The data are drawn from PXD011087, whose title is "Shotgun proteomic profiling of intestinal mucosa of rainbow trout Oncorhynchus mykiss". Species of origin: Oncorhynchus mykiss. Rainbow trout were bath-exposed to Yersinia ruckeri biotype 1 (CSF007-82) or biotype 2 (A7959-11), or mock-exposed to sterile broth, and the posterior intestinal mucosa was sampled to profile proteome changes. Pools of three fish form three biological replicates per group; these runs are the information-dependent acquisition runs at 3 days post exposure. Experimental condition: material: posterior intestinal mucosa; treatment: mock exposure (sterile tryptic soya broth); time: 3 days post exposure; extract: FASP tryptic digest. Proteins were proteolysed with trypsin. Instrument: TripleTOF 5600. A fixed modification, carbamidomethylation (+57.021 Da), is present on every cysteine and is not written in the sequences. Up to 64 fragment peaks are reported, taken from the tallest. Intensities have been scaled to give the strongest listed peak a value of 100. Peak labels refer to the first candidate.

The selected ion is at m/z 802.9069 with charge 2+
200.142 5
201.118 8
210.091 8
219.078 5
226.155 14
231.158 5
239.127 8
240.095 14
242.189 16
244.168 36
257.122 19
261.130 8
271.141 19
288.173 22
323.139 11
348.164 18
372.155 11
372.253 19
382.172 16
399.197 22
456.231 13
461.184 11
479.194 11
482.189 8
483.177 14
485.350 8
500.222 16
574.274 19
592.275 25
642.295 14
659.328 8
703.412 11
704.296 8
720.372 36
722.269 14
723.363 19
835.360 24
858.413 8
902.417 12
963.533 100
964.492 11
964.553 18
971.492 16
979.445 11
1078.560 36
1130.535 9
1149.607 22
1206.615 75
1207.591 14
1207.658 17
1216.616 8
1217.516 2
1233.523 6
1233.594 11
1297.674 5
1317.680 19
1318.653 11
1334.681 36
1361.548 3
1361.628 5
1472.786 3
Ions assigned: {"internal SM": 219.078, "y2-H2O": 226.155, "internal LK": 242.189, "y2": 244.168, "b3": 271.141, "internal QGAD": 372.155, "b4-NH3": 382.172, "b4": 399.197, "internal PYSM": 479.194, "y4": 485.350, "b7": 642.295, "y12-NH3^2": 659.328, "y6": 703.412, "internal PYSMLK": 720.372, "y13-NH3^2": 723.363, "b9": 902.417, "y8": 963.533, "y9": 1078.560, "y10": 1149.607, "y11": 1206.615, "y12": 1334.681, "b13": 1361.628}
Possible peptides:
  AAQQGADPYSMLKPK (99%)
Calculated mass: 1603.8028 Da
Bonds covered: 8 of 14
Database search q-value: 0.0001